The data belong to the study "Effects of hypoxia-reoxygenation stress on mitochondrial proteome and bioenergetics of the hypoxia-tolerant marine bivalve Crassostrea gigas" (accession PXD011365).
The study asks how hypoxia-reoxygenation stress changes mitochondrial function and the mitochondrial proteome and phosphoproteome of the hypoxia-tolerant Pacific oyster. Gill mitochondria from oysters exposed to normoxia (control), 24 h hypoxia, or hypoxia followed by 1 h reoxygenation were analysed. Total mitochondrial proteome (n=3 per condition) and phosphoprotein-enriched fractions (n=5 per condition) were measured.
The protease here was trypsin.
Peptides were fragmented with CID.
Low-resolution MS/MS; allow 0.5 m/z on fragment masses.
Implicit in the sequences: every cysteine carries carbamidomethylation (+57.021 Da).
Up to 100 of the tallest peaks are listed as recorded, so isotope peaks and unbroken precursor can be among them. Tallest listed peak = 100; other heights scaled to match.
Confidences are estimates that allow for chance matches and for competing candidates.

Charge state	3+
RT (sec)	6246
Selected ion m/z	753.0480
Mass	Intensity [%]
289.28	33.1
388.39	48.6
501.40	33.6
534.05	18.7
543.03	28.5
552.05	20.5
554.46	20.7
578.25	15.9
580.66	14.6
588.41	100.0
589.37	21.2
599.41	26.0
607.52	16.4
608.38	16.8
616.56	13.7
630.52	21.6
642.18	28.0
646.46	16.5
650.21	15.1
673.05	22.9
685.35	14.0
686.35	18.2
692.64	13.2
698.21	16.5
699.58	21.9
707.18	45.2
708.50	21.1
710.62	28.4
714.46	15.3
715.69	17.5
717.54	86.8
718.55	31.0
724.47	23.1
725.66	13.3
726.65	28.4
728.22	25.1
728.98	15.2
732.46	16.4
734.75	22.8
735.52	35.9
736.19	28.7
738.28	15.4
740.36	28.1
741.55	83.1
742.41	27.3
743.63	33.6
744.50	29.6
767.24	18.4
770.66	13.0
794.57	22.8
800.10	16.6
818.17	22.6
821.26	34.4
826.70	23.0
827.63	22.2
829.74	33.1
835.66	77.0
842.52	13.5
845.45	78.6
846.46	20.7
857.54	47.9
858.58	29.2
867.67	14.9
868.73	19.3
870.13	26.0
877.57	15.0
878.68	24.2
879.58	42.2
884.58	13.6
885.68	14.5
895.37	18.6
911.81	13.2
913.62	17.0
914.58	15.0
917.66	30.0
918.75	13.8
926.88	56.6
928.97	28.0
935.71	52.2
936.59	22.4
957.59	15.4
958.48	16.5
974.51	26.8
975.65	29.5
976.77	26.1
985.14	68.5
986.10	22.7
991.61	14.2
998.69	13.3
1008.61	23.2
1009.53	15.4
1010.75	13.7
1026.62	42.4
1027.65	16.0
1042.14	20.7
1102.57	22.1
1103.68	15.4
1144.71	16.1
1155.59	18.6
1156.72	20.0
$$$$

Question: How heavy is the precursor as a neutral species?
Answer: 2256.122 Da, obtained as 3 × (m/z − 1.00728).

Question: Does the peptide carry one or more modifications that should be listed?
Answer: No modification to report.

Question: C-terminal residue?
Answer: The residue is arginine (R).

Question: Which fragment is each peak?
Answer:
m/z 289.28: y2 +NR
m/z 388.39: y3 +V
m/z 501.40: y4 +L
m/z 588.41: y5 +S
m/z 717.54: y6 +E
m/z 845.45: y7 +Q
m/z 974.51: y8 +E
m/z 1102.57: y9 +Q
m/z 552.05: y9(2+)
m/z 616.56: y10(2+) +E
m/z 673.05: y11(2+) +L
m/z 708.50: y12(2+) +A
m/z 829.74: y14(2+) +EN
m/z 599.41: b5
m/z 842.52: b7 +EN
m/z 913.62: b8 +A
m/z 1026.62: b9 +L
m/z 1155.59: b10 +E
m/z 707.18: b12(2+) +QE
m/z 835.66: b14(2+) +QE
m/z 935.71: b16(2+) +SL
m/z 985.14: b17(2+) +V
m/z 1042.14: b18(2+) +N
m/z 957.59: y8-NH3
m/z 1008.61: b9-H2O
m/z 589.37: y5 isotope
m/z 718.55: y6 isotope
m/z 846.46: y7 isotope
m/z 1009.53: b9-H2O isotope
m/z 1027.65: b9 isotope
m/z 1103.68: y9 isotope

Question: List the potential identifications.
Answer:
#1 EKVELENALEQEQESLVNR (confidence 99%)

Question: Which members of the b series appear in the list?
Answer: b5, b7, b8, b9, b10, b12, b14, b16, b17 and b18.

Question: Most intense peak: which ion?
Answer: The ion at m/z 588.41 is y5, corresponding to the last 5 residues (SLVNR), charge 1+.

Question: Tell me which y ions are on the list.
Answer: y2, y3, y4, y5, y6, y7, y8, y9, y10, y11, y12 and y14.

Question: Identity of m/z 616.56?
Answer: It is y10(2+) at m/z 616.56: the last 10 residues (EQEQESLVNR), charge 2+.